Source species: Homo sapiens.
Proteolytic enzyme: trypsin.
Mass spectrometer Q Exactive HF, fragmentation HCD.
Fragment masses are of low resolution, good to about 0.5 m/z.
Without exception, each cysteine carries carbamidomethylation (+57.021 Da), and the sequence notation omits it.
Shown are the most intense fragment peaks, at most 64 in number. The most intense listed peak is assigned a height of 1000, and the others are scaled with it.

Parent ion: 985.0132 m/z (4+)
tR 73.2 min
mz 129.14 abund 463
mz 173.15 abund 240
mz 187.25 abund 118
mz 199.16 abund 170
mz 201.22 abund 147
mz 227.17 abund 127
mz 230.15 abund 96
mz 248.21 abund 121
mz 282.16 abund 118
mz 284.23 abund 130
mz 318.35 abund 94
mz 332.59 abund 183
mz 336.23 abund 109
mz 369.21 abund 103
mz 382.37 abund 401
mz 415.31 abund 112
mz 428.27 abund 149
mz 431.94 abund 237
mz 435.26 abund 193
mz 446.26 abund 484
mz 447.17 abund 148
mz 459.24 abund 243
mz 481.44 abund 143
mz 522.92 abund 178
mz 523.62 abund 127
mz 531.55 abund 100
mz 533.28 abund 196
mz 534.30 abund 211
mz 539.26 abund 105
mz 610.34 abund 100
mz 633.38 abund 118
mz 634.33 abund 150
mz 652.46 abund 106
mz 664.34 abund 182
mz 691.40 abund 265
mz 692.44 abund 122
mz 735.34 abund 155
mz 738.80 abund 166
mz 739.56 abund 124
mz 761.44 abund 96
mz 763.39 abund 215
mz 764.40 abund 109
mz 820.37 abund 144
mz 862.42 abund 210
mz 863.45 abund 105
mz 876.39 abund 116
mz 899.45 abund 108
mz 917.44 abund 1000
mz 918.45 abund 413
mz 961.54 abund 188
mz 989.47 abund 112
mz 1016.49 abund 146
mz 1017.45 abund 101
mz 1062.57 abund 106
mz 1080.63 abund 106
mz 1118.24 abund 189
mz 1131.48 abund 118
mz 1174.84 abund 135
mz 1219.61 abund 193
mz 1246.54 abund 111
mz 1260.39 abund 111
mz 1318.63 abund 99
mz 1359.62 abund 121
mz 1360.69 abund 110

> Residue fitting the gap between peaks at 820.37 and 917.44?
Taking the difference yields 97.07, in agreement with proline (P), residue mass 97.05.

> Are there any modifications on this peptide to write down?
No reportable modification.

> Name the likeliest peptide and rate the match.
* SIKPTHVVVTLEDGIIGCIHASHILDDVPEGTSPTTK (99%)

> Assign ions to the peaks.
248.21 [y2]; 446.26 [y4]; 533.28 [y5]; 634.33 [y6]; 691.40 [y7]; 820.37 [y8]; 917.44 [y9]; 459.24 [y9^2]; 1016.49 [y10]; 1131.48 [y11]; 1246.54 [y12]; 1359.62 [y13]; 1118.24 [y21^2]; 1174.84 [y22^2]; 201.22 [b2]; 664.34 [b6]; 332.59 [b6^2]; 763.39 [b7]; 382.37 [b7^2]; 862.42 [b8]; 431.94 [b8^2]; 961.54 [b9]; 481.44 [b9^2]; 1062.57 [b10]; 738.80 [b14^2]; 129.14 [y1-H2O]; 230.15 [y2-H2O]; 428.27 [y4-H2O]; 899.45 [y9-H2O]; 1080.63 [y20-H2O^2]; 173.15 [a2]; 447.17 [y4+i]; 692.44 [y7+i]; 764.40 [b7+i]; 863.45 [b8+i]; 918.45 [y9+i]; 1017.45 [y10+i]; 1360.69 [y13+i]

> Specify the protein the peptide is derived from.
Protein RRP5 homolog (PDCD11, Q14690), residues 1045 to 1081.

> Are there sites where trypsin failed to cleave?
Missed cleavages: none.